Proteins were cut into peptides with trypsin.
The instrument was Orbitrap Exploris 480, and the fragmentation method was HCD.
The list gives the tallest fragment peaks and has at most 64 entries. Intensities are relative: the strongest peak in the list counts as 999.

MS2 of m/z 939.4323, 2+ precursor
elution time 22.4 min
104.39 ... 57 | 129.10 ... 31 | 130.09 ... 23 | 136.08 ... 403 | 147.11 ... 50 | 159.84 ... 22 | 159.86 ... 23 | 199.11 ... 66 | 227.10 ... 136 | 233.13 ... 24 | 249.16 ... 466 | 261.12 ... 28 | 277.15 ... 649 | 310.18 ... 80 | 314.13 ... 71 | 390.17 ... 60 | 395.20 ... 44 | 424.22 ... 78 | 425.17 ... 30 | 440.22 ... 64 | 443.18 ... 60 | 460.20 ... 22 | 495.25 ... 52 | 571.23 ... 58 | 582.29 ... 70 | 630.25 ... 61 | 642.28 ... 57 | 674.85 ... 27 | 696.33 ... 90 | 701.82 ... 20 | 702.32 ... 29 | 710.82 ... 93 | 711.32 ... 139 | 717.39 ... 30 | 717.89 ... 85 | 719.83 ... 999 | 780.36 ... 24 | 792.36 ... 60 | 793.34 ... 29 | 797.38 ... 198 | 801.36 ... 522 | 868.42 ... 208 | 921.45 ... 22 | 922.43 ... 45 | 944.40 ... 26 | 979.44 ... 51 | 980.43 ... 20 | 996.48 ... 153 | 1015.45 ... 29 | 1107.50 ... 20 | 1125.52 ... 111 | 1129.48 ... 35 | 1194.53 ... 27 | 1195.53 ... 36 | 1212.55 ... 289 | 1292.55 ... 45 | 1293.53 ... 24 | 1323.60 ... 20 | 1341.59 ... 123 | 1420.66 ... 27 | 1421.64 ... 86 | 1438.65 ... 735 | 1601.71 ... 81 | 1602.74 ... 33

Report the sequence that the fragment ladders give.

Precursor neutral mass is 1876.850 Da (m/z 939.4323, charge state 2+).

y series (read from the C-terminus; start 19.018, water plus a proton):
y1 147.11: +128.09 = K
y2 310.18: +163.07 = Y
y3 424.22: +114.04 = N
y4 495.25: +71.03 = A
y5 582.29: +87.04 = S
y6 696.33: +114.04 = N
y7 797.38: +101.05 = T
y8 868.42: +71.04 = A
y9 996.48: +128.06 = Q
y10 1125.52: +129.04 = E
y11 1212.55: +87.03 = S
y12 1341.59: +129.04 = E
y13 1438.65: +97.06 = P
y14 1601.71: +163.06 = Y
Intact peptide (MH+) less the final y ion: 276.15 = a gap that may be L/I + Y (this step gives no order)

b ions: N-terminus first, starting mass one proton (1.007):
b2 277.15: +276.14 = a gap that may be L/I + Y (this step gives no order)
b3 440.22: +163.07 = Y

Partial sequence: [gap 276.14]YPESEQATNSANYK.

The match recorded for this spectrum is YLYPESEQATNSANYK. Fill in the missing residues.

276.14 = YL (calculated 276.147)
Peptide mass: 1876.848 Da (calculated).

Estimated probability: 99%
Annotation: 719.83 y13^2, 1438.65 y13, 277.15 b2, 801.36 y14^2, 249.16 a2, 136.08 Imm-Y, 1212.55 y11, 868.42 y8, 797.38 y7, 996.48 y9, 711.32 y13-NH3^2, 227.10 internal PE, 1341.59 y12, 1125.52 y10, 710.82 y13-H2O^2, 696.33 y6, 1601.71 y14, 310.18 y2, 424.22 y3, 314.13 internal PES, 582.29 y5, 199.11 internal PE-CO, 440.22 b3, 443.18 internal PESE, 390.17 internal YPE, 792.36 y14-H2O^2, 571.23 internal PESEQ, 642.28 internal PESEQA, 495.25 y4, 979.44 y9-NH3, 147.11 y1, 1195.53 y11-NH3, 129.10 y1-H2O, 261.12 internal YP, 1194.53 y11-H2O, 233.13 internal YP-CO, 780.36 y7-NH3, 130.09 y1-NH3, 1107.50 y10-H2O